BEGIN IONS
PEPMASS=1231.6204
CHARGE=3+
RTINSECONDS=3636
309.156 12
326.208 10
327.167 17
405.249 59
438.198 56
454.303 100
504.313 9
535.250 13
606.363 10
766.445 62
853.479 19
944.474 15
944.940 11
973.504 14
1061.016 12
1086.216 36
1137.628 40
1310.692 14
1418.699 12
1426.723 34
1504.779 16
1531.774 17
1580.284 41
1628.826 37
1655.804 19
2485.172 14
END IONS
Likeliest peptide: (-17.03)-QPTQPPPLPAAEAEKPESSVSSATGDGNLSPSQPPLK
How sure: 0.60
Alternatives: something else 0.40
Observed mass: 3691.839 Da
Annotation: int(PTQ-H2O) at 309.156; int(PTQ) at 327.167; int(PPPL) at 405.249; b4 at 438.198; y4 at 454.303; b5 at 535.250; y7 at 766.445; y8 at 853.479; y11 at 1137.628; y17 at 1655.804

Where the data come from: The sample analysed here came from Homo sapiens. The sample: strain: U2OS; treatment: hydroxyurea; time: 2 h; extract: His10-SUMO-2 conjugate purification (denaturing). The digest was prepared with trypsin. Frag. method: HCD.